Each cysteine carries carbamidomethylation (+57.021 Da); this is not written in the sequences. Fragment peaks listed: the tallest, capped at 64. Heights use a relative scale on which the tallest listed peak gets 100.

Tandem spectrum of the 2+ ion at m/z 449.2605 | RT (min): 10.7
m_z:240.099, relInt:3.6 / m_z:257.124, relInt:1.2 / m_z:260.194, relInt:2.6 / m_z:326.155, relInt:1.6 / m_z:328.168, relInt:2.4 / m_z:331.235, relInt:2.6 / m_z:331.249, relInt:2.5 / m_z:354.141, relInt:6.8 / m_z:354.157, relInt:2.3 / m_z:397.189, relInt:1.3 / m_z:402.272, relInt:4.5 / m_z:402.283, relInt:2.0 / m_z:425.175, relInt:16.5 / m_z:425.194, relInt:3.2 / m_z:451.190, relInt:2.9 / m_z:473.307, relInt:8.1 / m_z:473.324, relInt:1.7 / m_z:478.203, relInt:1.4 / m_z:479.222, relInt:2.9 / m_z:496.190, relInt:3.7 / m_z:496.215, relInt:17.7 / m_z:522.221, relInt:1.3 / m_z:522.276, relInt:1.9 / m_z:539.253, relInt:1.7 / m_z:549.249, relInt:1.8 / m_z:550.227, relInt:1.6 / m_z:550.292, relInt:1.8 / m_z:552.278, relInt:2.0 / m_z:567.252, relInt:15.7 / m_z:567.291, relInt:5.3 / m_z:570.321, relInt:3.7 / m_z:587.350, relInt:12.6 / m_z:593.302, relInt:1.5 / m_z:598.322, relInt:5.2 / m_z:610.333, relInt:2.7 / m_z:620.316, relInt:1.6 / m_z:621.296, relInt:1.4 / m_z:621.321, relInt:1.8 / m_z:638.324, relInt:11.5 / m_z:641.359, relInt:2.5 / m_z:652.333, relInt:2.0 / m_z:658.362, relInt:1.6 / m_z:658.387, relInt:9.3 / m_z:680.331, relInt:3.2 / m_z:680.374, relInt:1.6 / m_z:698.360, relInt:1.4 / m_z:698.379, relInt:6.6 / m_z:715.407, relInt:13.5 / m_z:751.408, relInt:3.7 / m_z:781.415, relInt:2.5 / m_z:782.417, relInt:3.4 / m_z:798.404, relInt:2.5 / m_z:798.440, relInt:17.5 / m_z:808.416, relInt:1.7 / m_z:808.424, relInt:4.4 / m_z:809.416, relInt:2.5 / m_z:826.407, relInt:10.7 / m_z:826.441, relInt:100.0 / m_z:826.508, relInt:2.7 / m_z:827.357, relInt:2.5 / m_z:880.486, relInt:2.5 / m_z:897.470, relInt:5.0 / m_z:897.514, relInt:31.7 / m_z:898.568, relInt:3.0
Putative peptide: VT(-18.01)GANAAAIK - 90%
Mods: dehydration on T2
Error: -1.7 ppm
Matched intensity: 37%
Backbone bonds with an ion: 9 of 9
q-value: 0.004
Measured neutral mass: 896.506 Da
Order taken from the database: none
Peak labels:
257.124  ANA internal
260.194  y2
331.235  y3
402.272  y4
473.307  y5
479.222  b6-NH3
567.291  b7
570.321  y6-NH3
587.350  y6
610.333  a8
620.316  b8-H2O
621.296  b8-NH3
638.324  b8
641.359  y7-NH3
658.387  y7
698.379  y8-NH3
715.407  y8
751.408  b9
781.415  y9-NH3
798.440  y9
897.514  p

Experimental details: Protease used: trypsin. Precursors were fragmented using CID; instrument: autoflex.